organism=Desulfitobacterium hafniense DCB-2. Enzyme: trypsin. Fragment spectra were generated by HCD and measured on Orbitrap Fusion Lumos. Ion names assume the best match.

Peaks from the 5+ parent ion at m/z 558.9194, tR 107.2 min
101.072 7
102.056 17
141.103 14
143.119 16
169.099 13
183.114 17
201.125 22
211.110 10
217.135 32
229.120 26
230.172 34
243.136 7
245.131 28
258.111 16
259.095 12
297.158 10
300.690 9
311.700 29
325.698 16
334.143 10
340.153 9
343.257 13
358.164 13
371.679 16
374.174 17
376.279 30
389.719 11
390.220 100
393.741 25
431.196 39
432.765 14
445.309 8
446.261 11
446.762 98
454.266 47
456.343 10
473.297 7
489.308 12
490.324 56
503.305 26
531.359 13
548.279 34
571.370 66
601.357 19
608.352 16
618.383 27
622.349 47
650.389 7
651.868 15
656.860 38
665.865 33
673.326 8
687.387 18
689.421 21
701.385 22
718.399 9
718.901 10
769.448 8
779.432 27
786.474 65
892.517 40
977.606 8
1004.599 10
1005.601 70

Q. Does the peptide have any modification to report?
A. Yes. Mods: a TMT 6/10/11-plex tag on the N-terminus and a TMT 6/10/11-plex tag on K21.

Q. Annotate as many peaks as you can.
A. 376.279: y1 +K(+229.16) | 490.324: y2 +N | 618.383: y3 +Q | 689.421: y4 +A | 786.474: y5 +P | 393.741: y5++ | 454.266: b2 +(+229.16)-SH | 650.389: b4 +PV | 325.698: b4++ | 779.432: b5 +E | 390.220: b5++ | 892.517: b6 +L | 446.762: b6++ | 1005.601: b7 +I | 503.305: b7++ | 718.399: b11++ | 473.297: y2-NH3 | 601.357: y3-NH3 | 769.448: y5-NH3 | 977.606: a7 | 141.103: internal PA-CO | 169.099: internal PA | 201.125: internal VE-CO | 211.110: internal VE-H2O | 217.135: internal PF-CO | 229.120: internal VE | 243.136: internal EL | 245.131: internal PF | 297.158: internal PAQ | 334.143: internal FEG | 340.153: internal EVE-H2O | 358.164: internal EVE | 374.174: internal PFE | 431.196: internal PFEG | 673.326: internal PFEGIE | 101.072: immonium Q | 102.056: immonium E | 230.172: whole tag | 718.901: b11++ isotope

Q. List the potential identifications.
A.
#1 (+229.16)-SHPVELIPFEGIEVEVPAQNK(+229.16) (confident)